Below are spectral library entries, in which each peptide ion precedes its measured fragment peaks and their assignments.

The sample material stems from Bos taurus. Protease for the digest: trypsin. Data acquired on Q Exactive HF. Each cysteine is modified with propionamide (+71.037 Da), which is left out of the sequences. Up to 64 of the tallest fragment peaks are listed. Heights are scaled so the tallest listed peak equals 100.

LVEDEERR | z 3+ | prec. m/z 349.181
73.0847	2	?
74.0605	3	?
84.0450	6	imm E-H2O
84.0812	9	?
86.0907	2	?
86.0969	100	imm L/I
86.1020	2	?
101.0712	2	?
102.0552	6	imm E
110.0717	4	?
112.0872	6	imm R-NH3
115.0868	2	?
120.0808	2	?
128.0817	3	?
129.0662	2	?
129.1024	9	?
130.0869	5	?
136.0755	3	?
147.1130	10	?
158.0920	2	y1-NH3
166.1138	10	y2 2+
175.1192	16	y1
185.1649	31	a2
185.1837	1	?
187.1442	6	?
199.0710	2	?
201.1227	4	int(VE-CO)
208.0719	2	?
212.9626	2	?
213.1602	4	b2
215.1396	1	?
221.0911	1	?
225.0984	8	?
227.0659	4	?
229.1179	3	int(VE)
230.6351	10	y3 2+
247.1080	1	?
256.6261	2	?
272.1715	2	?
277.0598	3	?
286.1504	3	y4-H2O 2+
295.1564	22	y4 2+
304.1603	3	?
314.1915	2	y2-NH3
324.1674	1	?
331.1823	4	?
331.2172	4	y2
338.1828	2	?
344.1531	2	y5-NH3 2+
352.6698	14	y5 2+
408.1860	19	y6-H2O 2+
417.1911	56	y6 2+
443.2351	3	y3-NH3
466.2472	5	?
466.7255	58	y7 2+
484.2393	4	?
608.3255	3	?
659.2606	2	?
677.2745	1	?
687.3026	3	y5-NH3
704.3319	1	y5
707.3949	4	?
776.3411	2	?
816.3434	2	y6-NH3
Certainty: firm

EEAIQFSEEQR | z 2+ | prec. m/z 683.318
98.2580	13	?
108.1277	14	?
129.1022	24	?
136.0619	13	?
147.1119	21	?
157.1341	26	?
166.2090	16	?
212.9650	42	?
231.0962	16	a2
242.1495	22	int(IQ)
259.0931	31	b2
284.1254	16	?
303.1779	19	y2
312.1204	28	b3-H2O
315.4330	16	?
330.1299	64	b3
397.2079	22	?
425.1986	14	b4-H2O
453.2095	15	y7-H2O 2+
648.2917	50	y5
795.3625	100	y6
906.3992	23	y7-NH3
908.6257	18	?
923.4218	91	y7
945.3079	16	?
1201.0835	15	?
Certainty: firm

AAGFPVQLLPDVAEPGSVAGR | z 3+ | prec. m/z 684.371
143.0817	3	b2
143.1179	3	int(VA-CO)
155.0818	4	int(PG)
159.0920	3	?
169.1346	3	int(PV-CO)
171.1131	4	int(VA)
173.1289	2	?
175.1190	5	y1
177.1024	3	?
187.1083	2	int(SV)
197.1283	2	int(PV)
200.1033	5	b3
201.0879	5	int(AE)
201.1236	2	?
209.0918	2	?
211.1438	2	int(LP)
213.0872	16	int(PD)
232.1407	3	y2
242.1153	2	int(PGS)
242.1503	3	int(QL)
245.1286	2	int(FP)
258.1467	2	int(SVA)
284.1620	5	?
303.1781	8	y3
312.1553	10	int(PDV)
313.1795	3	?
319.1764	9	a4
322.1802	39	y7 2+
325.1873	9	int(PVQ)
347.1713	5	b4
383.1941	4	int(PDVA)
402.2467	4	y4
438.2711	10	int(PVQL)
484.2391	2	?
489.2786	7	y5
512.2375	6	int(PDVAE)
543.2923	3	b6
546.2996	20	y6
551.3571	7	int(PVQLL)
622.3959	2	?
625.3296	3	?
626.3267	4	y7-NH3
643.3524	100	y7
667.3916	2	?
671.3492	4	b7
717.3552	4	?
750.4490	4	?
754.3835	4	y8-H2O
756.4367	3	a8
763.4376	4	?
772.3945	13	y8
784.4357	10	b8
791.9113	5	?
826.4713	2	?
841.4479	2	?
843.4300	12	y9
869.5251	2	a9
879.4907	2	?
897.5189	17	b9
942.4966	4	y10
1057.5244	2	y11
1109.5992	10	b11
1154.5820	13	y12
1208.6631	2	b12
Certainty: firm

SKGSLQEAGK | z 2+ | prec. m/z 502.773
70.0658	2	?
72.0812	1	?
84.0449	2	imm E-H2O
84.0813	17	imm K-NH3
86.0968	3	imm L/I
87.7089	2	?
101.0713	4	imm Q
101.1075	1	imm K
102.0553	1	imm E
110.0714	2	?
129.0664	1	int(AG)
129.1024	100	y1-H2O
130.0865	2	y1-NH3
136.0760	1	?
147.1129	8	y1
171.1129	4	?
175.1192	6	?
181.0979	1	?
186.1238	3	y2-H2O
190.0826	1	?
198.1237	6	b2-H2O
199.1080	4	b2-NH3
204.1346	8	y2
212.9645	2	?
214.1187	2	?
216.1343	24	b2
240.0979	2	int(QE-H2O)
240.1347	2	?
241.0815	1	?
242.1493	1	int(LQ)
244.1654	3	?
255.1452	1	b3-H2O
258.1087	1	int(QE)
258.1458	1	y3-NH3
273.1572	2	b3
275.1719	10	y3
289.1625	1	?
299.0629	2	?
301.1505	1	?
386.2034	3	y4-H2O
404.2156	7	y4
441.7183	1	?
442.2262	1	int(LQEA)
450.7361	2	?
452.1900	1	?
459.2560	9	y9 2+
467.7361	2	?
476.2498	1	?
476.7403	1	?
480.7476	2	?
484.2599	3	?
484.7526	2	?
493.2557	9	?
515.2465	3	y5-NH3
532.2704	3	y5
586.2838	1	?
601.3008	2	?
645.3536	3	y6
704.3063	2	?
732.3884	5	y7
771.3981	3	y8-H2O
772.3868	1	y8-NH3
789.4091	46	y8
801.4064	1	b8
Certainty: firm